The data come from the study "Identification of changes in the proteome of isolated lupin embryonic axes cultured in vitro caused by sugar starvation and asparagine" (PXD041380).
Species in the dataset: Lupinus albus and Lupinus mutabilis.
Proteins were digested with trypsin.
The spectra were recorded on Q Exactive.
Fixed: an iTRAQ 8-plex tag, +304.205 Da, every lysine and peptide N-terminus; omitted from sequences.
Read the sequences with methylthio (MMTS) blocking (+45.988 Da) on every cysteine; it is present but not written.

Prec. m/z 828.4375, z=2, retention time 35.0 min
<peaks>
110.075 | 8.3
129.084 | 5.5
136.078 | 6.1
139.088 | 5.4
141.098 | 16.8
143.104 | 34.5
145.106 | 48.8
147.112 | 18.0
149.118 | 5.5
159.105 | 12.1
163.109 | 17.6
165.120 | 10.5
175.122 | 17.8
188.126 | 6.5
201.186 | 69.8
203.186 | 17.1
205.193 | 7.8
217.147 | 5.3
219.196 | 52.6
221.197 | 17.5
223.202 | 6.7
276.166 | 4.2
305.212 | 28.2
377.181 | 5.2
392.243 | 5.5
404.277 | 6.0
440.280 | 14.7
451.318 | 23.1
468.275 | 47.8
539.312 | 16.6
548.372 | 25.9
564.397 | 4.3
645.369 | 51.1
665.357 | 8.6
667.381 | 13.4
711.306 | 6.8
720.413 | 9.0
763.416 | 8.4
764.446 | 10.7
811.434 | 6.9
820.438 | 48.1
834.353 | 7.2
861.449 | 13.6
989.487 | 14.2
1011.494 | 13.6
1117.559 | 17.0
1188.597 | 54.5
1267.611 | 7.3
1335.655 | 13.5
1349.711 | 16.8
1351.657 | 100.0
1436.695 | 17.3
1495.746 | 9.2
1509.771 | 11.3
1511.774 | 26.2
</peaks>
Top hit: YAQQTDAGQLTR (0.99)
Mods: only the fixed ones
Molecular formula: C63[13C]7H114N21[15N]O24
Precursor mass error: +1.4 ppm
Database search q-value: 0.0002
Peak annotations: y1 = 175.122, y2 = 276.166, y6 = 645.369, y8 = 861.449, y9 = 989.487, y10 = 1117.559, y11 = 1188.597, b1 = 468.275, b2 = 539.312, b3 = 667.381, b6 = 1011.494, b9 = 1267.611, a1 = 440.280, imm Y = 136.078, cleaved tag = 305.212